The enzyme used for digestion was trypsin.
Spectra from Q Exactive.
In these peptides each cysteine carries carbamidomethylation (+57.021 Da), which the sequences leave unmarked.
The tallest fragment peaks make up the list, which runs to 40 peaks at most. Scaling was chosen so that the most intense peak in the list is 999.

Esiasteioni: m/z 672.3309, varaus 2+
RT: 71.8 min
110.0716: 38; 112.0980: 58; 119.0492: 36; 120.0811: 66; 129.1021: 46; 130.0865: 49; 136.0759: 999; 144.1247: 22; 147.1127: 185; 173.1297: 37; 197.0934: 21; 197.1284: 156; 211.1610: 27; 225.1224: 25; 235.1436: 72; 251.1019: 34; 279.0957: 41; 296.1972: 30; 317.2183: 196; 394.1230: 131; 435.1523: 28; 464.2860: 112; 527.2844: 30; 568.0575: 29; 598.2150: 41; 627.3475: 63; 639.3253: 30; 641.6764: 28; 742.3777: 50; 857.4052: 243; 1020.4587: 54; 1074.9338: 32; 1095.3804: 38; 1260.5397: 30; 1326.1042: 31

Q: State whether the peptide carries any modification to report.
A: Affirmative: cyclisation to pyroglutamate on the N-terminus.

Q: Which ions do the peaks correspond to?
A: y1 147.1127 | y3 317.2183 | y4 464.2860 | y5 627.3475 | y6 742.3777 | y7 857.4052 | y8 1020.4587 | b2 225.1224 | y1-H2O 129.1021 | y1-NH3 130.0865 | a2 197.1284 | a3 296.1972 | int YD-CO 251.1019 | int YD 279.0957 | int YDD 394.1230 | F immonium 120.0811 | Y immonium 136.0759

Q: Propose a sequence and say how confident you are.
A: (pyro)-QIVYDDYFGIK [confident]

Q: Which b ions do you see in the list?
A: b2.

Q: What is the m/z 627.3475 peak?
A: Ion y5 is the peak at m/z 627.3475: the last 5 residues (YFGIK), charge 1+.